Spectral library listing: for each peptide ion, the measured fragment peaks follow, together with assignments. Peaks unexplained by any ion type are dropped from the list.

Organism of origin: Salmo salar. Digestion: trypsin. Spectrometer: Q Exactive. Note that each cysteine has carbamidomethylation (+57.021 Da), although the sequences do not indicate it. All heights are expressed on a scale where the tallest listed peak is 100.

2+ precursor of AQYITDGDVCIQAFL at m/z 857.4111
#1 (183.076 22.6) [b2-NH3+]
#2 (191.117 29.5) [int AF-CO]
#3 (200.103 100.0) [b2+]
#4 (219.112 19.3) [int AF]
#5 (279.170 39.6) [y2+]
#6 (313.187 8.6) [int IQA]
#7 (347.172 8.0) [int QAF]
#8 (363.165 85.4) [b3+]
#9 (389.130 12.6) [int TDGD]
#10 (402.179 24.7) [int CIQ]
#11 (448.254 8.3) [a4+]
#12 (460.255 9.2) [y4-H2O+]
#13 (473.216 13.6) [int CIQA]
#14 (476.250 12.9) [b4+]
#15 (577.296 8.8) [b5+]
#16 (864.369 15.8) [b8+]
#17 (963.447 13.7) [b9+]
#18 (1105.467 3.3) [b10-H2O+]
#19 (1123.462 11.6) [b10+]
Confidence: secure, 99%